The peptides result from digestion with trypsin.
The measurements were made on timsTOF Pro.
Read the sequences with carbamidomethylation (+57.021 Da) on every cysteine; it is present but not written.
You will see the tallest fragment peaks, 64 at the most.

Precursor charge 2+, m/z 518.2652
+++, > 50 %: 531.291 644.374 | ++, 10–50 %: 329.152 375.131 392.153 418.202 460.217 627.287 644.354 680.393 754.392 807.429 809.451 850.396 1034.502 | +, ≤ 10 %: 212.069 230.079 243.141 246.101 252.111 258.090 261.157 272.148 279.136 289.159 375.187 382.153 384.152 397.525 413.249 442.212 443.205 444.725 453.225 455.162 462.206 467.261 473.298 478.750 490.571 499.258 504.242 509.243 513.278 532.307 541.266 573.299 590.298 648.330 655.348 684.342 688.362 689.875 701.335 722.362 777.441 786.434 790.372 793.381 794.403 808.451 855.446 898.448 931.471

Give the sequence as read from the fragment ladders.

A neutral mass of 1034.516 Da follows from the precursor at m/z 518.2652 with charge 2+.

We read the y series from the C-terminus, starting from water plus a proton (19.018):
y2 289.159: +270.141 = tentatively N + R, order unknown
y3 418.202: +129.043 = E
y4 531.291: +113.089 = L/I
y5 644.374: +113.083 = L/I
y6 807.429: +163.055 = Y
MH+ exceeds the last y ion by 228.09, corresponding to tentatively D + L/I, or E + V, or M + P, or N + N, order unknown

Partial sequence: (228.09 Da)YLLE(270.141 Da). L = Leu or Ile.

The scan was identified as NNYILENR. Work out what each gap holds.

228.09 Da is NN, whose residues add up to 228.086.
270.141 Da is NR, whose residues add up to 270.144.
Whole peptide: calculated 1034.515 Da, measured 1034.516.

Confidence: 99%
Identified fragments:
y4	531.291
y5	644.374
y6	807.429
y3	418.202
b3-NH3	375.131
b3	392.153
y2	289.159
y4-H2O	513.278